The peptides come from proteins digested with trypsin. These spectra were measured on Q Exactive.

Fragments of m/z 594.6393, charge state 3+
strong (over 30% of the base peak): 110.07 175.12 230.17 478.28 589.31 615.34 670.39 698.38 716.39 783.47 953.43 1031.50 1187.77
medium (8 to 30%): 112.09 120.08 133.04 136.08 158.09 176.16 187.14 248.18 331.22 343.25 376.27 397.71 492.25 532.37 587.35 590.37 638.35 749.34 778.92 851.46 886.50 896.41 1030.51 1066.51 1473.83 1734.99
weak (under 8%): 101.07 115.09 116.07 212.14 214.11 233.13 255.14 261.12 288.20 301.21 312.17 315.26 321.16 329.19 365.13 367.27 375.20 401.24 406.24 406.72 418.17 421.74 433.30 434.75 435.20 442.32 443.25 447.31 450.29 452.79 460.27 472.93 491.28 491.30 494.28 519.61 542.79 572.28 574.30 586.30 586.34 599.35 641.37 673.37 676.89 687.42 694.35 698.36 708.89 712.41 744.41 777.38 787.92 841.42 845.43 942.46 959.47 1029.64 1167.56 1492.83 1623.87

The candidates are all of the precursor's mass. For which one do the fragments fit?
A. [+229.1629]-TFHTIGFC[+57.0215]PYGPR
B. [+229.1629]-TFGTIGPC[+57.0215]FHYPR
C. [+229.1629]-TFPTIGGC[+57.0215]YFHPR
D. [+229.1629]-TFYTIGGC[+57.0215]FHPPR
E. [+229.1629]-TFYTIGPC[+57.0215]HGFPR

Option A, [+229.1629]-TFHTIGFC[+57.0215]PYGPR. A count of matched b and y ions gives 14 for A, 3 for B, 3 for C, 3 for D and 3 for E.

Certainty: 99%
Explained peaks:
imm H	110.07
cleaved tag	230.17
b3	615.34
y8	953.43
b2	478.28
b4-H2O	698.38
b4	716.39
y1	175.12
y5	589.31
a3	587.35
imm F	120.08
imm Y	136.08
y9	1066.51
b6	886.50
y6	749.34
b1	331.22
imm C(cam)	133.04
y1-NH3	158.09
y7	896.41
imm R-NH3	112.09
y4	492.25
y3-NH3	312.17
y5-NH3	572.28
y2-NH3	255.14
y3	329.19
a2	450.29
b6-H2O++	434.75
y10	1167.56
b5-H2O++	406.24
internal GFC[+57.0215]	365.13
internal PY-CO	233.13
b2-H2O	460.27
internal PY	261.12